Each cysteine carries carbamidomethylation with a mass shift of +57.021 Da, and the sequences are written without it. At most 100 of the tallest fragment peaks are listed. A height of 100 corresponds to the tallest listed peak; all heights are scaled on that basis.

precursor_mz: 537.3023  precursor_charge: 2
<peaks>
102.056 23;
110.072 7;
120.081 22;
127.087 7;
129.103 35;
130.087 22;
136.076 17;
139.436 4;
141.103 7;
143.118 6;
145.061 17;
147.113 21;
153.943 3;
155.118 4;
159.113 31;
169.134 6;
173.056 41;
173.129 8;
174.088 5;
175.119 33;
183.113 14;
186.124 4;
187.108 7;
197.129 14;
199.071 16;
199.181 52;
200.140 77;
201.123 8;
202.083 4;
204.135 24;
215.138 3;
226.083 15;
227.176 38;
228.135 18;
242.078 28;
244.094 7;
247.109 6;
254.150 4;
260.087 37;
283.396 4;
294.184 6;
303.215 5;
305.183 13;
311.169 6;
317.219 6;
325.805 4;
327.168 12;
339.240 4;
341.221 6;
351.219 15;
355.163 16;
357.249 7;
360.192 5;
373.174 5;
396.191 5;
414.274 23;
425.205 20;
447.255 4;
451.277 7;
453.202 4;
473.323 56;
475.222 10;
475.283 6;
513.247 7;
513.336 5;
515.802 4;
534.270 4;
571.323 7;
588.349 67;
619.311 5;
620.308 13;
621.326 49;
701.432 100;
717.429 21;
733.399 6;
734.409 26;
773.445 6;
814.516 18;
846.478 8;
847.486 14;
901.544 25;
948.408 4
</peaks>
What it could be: {"(+43.01)-ESLIDGIKR": "toss-up", "(+43.01)-ESILDGLKR": "toss-up"}
These differ only by I and L, which have the same mass.
Ion assignments, taking the likeliest candidate:
m/z 102.06: Imm-E
m/z 145.06: a1
m/z 173.06: b1
m/z 175.12: y1
m/z 242.08: b2-H2O
m/z 260.09: b2
m/z 303.22: y2
m/z 351.22: y6^2
m/z 355.16: b3-H2O
m/z 373.17: b3
m/z 451.28: y8^2
m/z 473.32: y4
m/z 571.32: y5-NH3
m/z 588.35: y5
m/z 701.43: y6
m/z 814.52: y7
m/z 901.54: y8

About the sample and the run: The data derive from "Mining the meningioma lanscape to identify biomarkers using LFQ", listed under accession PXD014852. The sample was obtained from Homo sapiens. Conditions of this sample: material: brain tumor tissue; clinical group: meningioma. Digestion of the proteins employed trypsin. Precursors were fragmented using HCD; instrument: Q Exactive.